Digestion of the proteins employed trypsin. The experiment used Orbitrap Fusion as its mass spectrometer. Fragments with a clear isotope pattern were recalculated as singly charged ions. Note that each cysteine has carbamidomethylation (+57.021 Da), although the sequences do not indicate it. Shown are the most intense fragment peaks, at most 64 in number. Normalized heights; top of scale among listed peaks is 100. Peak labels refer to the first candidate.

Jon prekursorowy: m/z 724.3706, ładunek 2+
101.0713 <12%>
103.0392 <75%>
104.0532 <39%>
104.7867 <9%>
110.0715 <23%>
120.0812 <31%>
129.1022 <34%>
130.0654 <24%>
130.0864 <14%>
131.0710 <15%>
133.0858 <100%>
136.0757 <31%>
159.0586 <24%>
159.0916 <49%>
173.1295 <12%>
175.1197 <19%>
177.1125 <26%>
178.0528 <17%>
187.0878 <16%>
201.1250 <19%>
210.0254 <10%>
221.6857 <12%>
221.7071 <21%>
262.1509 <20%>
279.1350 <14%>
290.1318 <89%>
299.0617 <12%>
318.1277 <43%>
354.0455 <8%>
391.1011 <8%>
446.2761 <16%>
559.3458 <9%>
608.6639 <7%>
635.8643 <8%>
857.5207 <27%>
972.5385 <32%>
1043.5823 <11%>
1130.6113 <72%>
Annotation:
y1+	175.12
y2+	262.15
y4+	446.28
y5+	559.35
y8+	857.52
y9+	972.54
y10+	1043.58
y11+	1130.61
b2+	318.13
a2+	290.13
internal IS-CO	173.13
internal IS	201.13
imm(Q)	101.07
imm(M)	104.05
imm(W)	159.09
Best match: MWSADGQLLAISR [confident]
Modified residues: none
Molecular formula: C63H102N18O19S
Monoisotopic mass: 1446.7289 Da
Mass error: -1.6 ppm
Matched intensity: 46%
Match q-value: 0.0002